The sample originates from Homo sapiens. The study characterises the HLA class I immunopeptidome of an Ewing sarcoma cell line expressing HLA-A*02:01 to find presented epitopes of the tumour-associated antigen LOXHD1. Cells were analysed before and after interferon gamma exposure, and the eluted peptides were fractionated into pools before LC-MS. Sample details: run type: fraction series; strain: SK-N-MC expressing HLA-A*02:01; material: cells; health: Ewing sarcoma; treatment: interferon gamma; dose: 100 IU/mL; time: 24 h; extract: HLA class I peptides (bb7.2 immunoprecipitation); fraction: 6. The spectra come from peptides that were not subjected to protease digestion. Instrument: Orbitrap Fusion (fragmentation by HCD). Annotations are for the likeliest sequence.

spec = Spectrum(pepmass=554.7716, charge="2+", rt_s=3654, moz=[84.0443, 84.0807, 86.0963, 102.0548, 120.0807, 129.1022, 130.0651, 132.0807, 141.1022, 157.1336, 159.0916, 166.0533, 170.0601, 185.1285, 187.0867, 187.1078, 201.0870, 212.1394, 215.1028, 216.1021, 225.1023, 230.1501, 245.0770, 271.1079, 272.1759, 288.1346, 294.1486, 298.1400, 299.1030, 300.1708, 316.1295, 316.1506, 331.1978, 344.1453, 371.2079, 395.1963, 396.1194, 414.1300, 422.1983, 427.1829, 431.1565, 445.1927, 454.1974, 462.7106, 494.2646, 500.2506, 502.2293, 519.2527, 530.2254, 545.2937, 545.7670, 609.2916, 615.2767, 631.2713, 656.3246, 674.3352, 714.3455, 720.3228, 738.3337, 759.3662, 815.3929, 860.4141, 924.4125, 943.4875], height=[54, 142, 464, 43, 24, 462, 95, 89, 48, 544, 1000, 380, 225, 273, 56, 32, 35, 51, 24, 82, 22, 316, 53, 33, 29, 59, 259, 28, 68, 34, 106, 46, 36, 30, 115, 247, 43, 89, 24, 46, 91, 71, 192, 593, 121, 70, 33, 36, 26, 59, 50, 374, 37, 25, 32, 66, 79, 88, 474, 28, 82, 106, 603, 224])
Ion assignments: 166.0533 y1 +M(+15.99) | 294.1486 y2 +K | 395.1963 y3 +T | 494.2646 y4 +V | 609.2916 y5 +D | 738.3337 y6 +E | 924.4125 y7 +W | 462.7106 y7(2+) | 519.2527 y8(2+) +L | 185.1285 b2 +AL | 371.2079 b3 +W | 500.2506 b4 +E | 615.2767 b5 +D | 714.3455 b6 +V | 815.3929 b7 +T | 943.4875 b8 +K | 230.1501 y2-CH4SO | 331.1978 y3-CH4SO | 545.2937 y5-CH4SO | 674.3352 y6-CH4SO | 720.3228 y6-H2O | 860.4141 y7-CH4SO | 454.1974 y7-NH3(2+) | 157.1336 a2 | 545.7670 parent-H2O(2+) | 187.1078 int. DV-CO | 215.1028 int. DV | 245.0770 int. ED | 272.1759 int. LW-CO | 288.1346 int. WE-CO | 298.1400 int. DVT-H2O | 300.1708 int. LW | 316.1295 int. WE | 316.1506 int. DVT | 344.1453 int. EDV | 431.1565 int. WED | 445.1927 int. EDVT | 530.2254 int. WEDV | 84.0443 imm E-H2O | 84.0807 imm K-NH3 | 86.0963 imm L/I | 102.0548 imm E | 159.0916 imm W
Sequence: ALWEDVTKM(+15.99) (0.99)
Chemical formula: C49H77N11O16S
Theoretical neutral mass: 1107.5270 Da
Precursor error: +1.4 ppm
Backbone bonds with an ion: 8 of 8
Source protein: Zinc finger protein 69 homolog B (ZFP69B, Q9UJL9)
Position in protein: 30-38
Taxon: Homo sapiens
Residues whose order the peaks leave open: none